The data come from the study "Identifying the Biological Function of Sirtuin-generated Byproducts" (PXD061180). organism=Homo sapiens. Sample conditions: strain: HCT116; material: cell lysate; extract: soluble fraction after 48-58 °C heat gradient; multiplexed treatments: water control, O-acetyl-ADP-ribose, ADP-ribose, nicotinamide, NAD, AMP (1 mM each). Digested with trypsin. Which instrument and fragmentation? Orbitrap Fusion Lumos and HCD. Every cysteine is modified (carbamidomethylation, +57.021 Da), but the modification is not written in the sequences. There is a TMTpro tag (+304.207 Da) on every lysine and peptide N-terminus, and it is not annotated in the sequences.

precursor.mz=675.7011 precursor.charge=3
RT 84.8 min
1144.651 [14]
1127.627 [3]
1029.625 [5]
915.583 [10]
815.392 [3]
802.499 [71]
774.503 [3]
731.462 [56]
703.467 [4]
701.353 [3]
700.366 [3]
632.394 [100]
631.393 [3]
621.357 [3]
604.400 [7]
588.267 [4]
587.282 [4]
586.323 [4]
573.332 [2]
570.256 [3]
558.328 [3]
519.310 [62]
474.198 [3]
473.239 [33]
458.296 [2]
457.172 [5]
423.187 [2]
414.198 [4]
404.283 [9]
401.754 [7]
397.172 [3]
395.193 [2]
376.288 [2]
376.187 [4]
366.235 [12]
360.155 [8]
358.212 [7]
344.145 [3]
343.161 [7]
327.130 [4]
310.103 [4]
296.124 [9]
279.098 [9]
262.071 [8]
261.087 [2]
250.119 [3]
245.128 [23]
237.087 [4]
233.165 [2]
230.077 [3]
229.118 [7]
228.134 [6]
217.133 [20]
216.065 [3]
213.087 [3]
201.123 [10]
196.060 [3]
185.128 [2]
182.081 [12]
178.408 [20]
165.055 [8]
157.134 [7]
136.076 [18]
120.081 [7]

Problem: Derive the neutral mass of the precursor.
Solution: The expression (m/z − 1.00728) × 3 evaluates to 2024.081 Da.

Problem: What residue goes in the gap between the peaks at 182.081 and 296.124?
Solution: For a gap of 114.043, the match is asparagine (N), with residue mass 114.043.

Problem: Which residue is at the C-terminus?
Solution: The residue is tyrosine (Y).

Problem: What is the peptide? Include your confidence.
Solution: VDIVAINDPFIDLNY
Reliability: near certain

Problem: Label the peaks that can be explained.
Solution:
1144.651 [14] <b8>
1127.627 [3] <b8-NH3>
1029.625 [5] <b7>
915.583 [10] <b6>
815.392 [3] <unassigned>
802.499 [71] <b5>
774.503 [3] <a5>
731.462 [56] <b4>
703.467 [4] <a4>
701.353 [3] <unassigned>
700.366 [3] <int. PFIDLN>
632.394 [100] <b3>
631.393 [3] <unassigned>
621.357 [3] <unassigned>
604.400 [7] <a3>
588.267 [4] <unassigned>
587.282 [4] <unassigned>
586.323 [4] <int. PFIDL>
573.332 [2] <unassigned>
570.256 [3] <unassigned>
558.328 [3] <unassigned>
519.310 [62] <b2>
474.198 [3] <int. NDPF>
473.239 [33] <int. DPFI>
458.296 [2] <unassigned>
457.172 [5] <unassigned>
423.187 [2] <unassigned>
414.198 [4] <int. AIND>
404.283 [9] <b1>
401.754 [7] <unassigned>
397.172 [3] <unassigned>
395.193 [2] <unassigned>
376.288 [2] <a1>
376.187 [4] <int. FID>
366.235 [12] <unassigned>
360.155 [8] <int. DPF>
358.212 [7] <int. PFI>
344.145 [3] <unassigned>
343.161 [7] <int. IND>
327.130 [4] <int. NDP>
310.103 [4] <unassigned>
296.124 [9] <y2>
279.098 [9] <y2-NH3>
262.071 [8] <unassigned>
261.087 [2] <unassigned>
250.119 [3] <unassigned>
245.128 [23] <int. PF>
237.087 [4] <unassigned>
233.165 [2] <unassigned>
230.077 [3] <int. ND>
229.118 [7] <int. DI>
228.134 [6] <int. IN>
217.133 [20] <int. PF-CO>
216.065 [3] <unassigned>
213.087 [3] <int. DP>
201.123 [10] <int. DI-CO>
196.060 [3] <unassigned>
185.128 [2] <int. AI>
182.081 [12] <y1>
178.408 [20] <unassigned>
165.055 [8] <unassigned>
157.134 [7] <int. AI-CO>
136.076 [18] <immonium Y>
120.081 [7] <immonium F>

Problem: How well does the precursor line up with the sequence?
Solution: theoretical_mz=675.7003; error=+1.2 ppm.

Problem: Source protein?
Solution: Glyceraldehyde-3-phosphate dehydrogenase (GAPDH, P04406), residues 28 to 42.

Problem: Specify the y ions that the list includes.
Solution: y1 and y2.

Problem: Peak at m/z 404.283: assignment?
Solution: The signal at m/z 404.283 corresponds to b1, namely the first residue (V), charge 1+.